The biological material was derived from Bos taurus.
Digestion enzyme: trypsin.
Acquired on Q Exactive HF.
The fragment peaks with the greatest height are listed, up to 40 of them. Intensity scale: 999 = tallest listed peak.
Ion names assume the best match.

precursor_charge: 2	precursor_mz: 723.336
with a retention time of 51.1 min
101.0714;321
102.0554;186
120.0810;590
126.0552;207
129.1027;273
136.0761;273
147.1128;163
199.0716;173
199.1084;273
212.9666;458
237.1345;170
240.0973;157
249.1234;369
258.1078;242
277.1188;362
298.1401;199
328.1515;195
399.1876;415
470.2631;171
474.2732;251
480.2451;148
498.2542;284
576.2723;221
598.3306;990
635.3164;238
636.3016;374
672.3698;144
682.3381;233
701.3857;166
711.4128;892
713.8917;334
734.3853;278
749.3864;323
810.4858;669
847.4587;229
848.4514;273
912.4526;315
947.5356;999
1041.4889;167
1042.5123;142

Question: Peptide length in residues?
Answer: 11 residues.

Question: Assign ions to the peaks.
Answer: immonium F = 120.08, y5 = 636.30, a2 = 249.12, b2 = 277.12, y6 = 749.39, immonium Q = 101.07, y7 = 912.45, immonium Y = 136.08, y7-CH4SO = 848.45, y1-H2O = 129.10, y9-H2O++ = 576.27, immonium E = 102.06, y8 = 1041.49, y1 = 147.11

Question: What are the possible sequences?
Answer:
1) FEQEYLNDM(+15.99)IK	almost certain
Further peaks fit a co-eluting peptide: TPEAVHVLPTPAGR, charge 2, m/z 722.90; its peaks: b2 = 199.11, b3 = 328.15, b4 = 399.19, b5 = 498.25, y6 = 598.33, b6 = 635.32, y7 = 711.41, b7 = 734.39, y8 = 810.49